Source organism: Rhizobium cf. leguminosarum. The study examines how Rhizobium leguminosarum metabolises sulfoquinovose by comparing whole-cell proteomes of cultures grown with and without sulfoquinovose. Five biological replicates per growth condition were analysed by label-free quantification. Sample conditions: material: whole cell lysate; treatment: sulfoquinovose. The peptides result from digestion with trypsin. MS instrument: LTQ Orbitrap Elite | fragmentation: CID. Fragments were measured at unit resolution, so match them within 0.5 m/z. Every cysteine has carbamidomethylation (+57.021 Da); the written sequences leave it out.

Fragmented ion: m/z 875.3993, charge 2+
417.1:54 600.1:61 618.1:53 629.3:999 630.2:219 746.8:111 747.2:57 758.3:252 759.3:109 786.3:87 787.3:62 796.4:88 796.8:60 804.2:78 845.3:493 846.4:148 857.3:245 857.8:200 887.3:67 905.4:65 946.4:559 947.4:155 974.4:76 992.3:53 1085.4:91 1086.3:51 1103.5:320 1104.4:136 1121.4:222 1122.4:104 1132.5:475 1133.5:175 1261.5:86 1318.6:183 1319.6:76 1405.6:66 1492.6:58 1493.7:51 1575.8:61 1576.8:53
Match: ASVSSGEWTSEPDEIR, probability 99%
Formula: C73H112N20O30
Precursor mass error: -0.7 ppm
Matched intensity: 88%
Bond coverage: 12 of 15
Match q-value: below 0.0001
Precursor neutral mass: 1748.784 Da
Fragment ions: 417.1 = y3 | 600.1 = b7-18 | 618.1 = b7 | 629.3 = y5 | 630.2 = y5 iso1 | 746.8 = y13^2+ | 758.3 = y6 | 759.3 = y6 iso1 | 786.3 = b8-18 | 796.4 = y14^2+ | 804.2 = b8 | 845.3 = y7 | 846.4 = y7 iso1 | 887.3 = b9-18 | 905.4 = b9 | 946.4 = y8 | 947.4 = y8 iso1 | 974.4 = b10-18 | 992.3 = b10 | 1103.5 = b11-18 | 1104.4 = b11-18 iso1 | 1121.4 = b11 | 1122.4 = b11 iso1 | 1132.5 = y9 | 1133.5 = y9 iso1 | 1261.5 = y10 | 1318.6 = y11 | 1319.6 = y11 iso1 | 1405.6 = y12 | 1492.6 = y13 | 1493.7 = y13 iso1 | 1575.8 = b15 | 1576.8 = b15 iso1